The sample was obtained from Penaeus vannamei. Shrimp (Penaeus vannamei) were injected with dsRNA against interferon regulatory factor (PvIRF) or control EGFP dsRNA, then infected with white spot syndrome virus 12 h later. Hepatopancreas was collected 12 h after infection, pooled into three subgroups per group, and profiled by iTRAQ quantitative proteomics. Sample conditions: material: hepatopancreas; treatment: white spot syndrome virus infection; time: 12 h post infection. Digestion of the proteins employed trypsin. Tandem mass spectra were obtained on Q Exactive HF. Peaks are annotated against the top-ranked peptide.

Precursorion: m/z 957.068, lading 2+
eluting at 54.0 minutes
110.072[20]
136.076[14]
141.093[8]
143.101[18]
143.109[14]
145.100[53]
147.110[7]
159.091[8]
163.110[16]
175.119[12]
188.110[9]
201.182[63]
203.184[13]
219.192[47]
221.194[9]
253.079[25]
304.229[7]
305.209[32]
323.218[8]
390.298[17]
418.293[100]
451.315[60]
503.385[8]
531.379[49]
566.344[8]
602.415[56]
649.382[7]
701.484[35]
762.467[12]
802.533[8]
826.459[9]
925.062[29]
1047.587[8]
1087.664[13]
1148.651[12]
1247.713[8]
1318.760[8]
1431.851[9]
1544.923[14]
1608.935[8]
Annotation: 451.315 = y1; 566.344 = y2; 826.459 = y4; 418.293 = b1; 531.379 = b2; 602.415 = b3; 701.484 = b4; 802.533 = b5; 1087.664 = b8; 649.382 = y3-CH4SO; 762.467 = y4-CH4SO; 1247.713 = y9-CH4SO; 390.298 = a1; 503.385 = a2; 925.062 = precursor-CH4SO++; 305.209 = whole tag
Potential peptides:
  [iTRAQ8plex]-LLAVTGLDLM[Oxidation]DK[iTRAQ8plex]: 0.99
Formula: C71[13C]14H149N19[15N]2O25S; Intensity explained: 52%; Bonds covered: 8 of 11; Protein match: Fibronectin type-III domain-containing protein (C7M84_009145, A0A3R7PHX2); Location: 2171-2182; Stretches of unproven order: G6-D8, L9-M10